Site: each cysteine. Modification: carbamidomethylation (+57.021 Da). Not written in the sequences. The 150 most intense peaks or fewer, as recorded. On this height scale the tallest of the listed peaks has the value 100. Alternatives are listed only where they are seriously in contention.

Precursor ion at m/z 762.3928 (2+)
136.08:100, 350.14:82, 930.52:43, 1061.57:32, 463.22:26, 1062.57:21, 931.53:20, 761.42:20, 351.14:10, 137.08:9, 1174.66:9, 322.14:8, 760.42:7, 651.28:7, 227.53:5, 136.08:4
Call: (fo)-SAYLMGLNSADLLK
Assignment confidence: tentative
Other candidates: n/a
Interpreted peaks: 136.08 -> imm. Y, 137.08 -> imm. Y isotope, 322.14 -> a3, 350.14 -> b3, 351.14 -> b3 isotope, 463.22 -> b4, 651.28 -> b6, 760.42 -> y7, 930.52 -> y9, 931.53 -> y9 isotope, 1061.57 -> y10, 1062.57 -> y10 isotope, 1174.66 -> y11

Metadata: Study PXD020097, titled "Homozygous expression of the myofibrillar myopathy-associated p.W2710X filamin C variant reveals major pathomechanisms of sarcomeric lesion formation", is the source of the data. The sample derives from Mus musculus. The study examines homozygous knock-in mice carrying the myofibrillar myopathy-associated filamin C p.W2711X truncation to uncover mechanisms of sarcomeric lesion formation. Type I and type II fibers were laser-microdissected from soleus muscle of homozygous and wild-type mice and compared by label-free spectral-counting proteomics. Conditions of this sample: material: soleus muscle fiber sarcoplasm, laser-microdissected; extract: tryptic digest. The proteins were cleaved with trypsin. For these measurements the instrument was Q Exactive.